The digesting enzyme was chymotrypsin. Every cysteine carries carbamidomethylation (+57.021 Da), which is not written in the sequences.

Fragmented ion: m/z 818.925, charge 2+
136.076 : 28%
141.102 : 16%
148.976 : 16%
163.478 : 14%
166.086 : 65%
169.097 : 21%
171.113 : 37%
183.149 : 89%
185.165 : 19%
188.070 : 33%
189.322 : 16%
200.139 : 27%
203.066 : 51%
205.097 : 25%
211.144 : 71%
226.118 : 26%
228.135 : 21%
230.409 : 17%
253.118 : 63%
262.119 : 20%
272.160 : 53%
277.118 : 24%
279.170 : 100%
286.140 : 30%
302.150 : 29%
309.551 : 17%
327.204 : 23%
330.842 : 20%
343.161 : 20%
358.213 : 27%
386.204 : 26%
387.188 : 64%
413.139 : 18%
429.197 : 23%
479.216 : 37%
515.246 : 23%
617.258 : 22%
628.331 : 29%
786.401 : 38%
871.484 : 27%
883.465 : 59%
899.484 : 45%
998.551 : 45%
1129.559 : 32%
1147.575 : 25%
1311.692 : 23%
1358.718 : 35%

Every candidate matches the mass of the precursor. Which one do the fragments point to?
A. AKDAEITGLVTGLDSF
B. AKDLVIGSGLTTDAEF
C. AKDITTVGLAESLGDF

A - AKDAEITGLVTGLDSF. Ion matches (b and y): 9 for A, 2 for B and 2 for C.

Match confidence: 99%
What each peak is:
166.086: y1+
200.139: b2+
253.118: y2+
272.160: int ITG
286.140: int GLD
386.204: b4+
387.188: int TGLD
429.197: int DAEI
515.246: b5+
628.331: b6+
786.401: b8+
871.484: a9+
899.484: b9+
998.551: b10+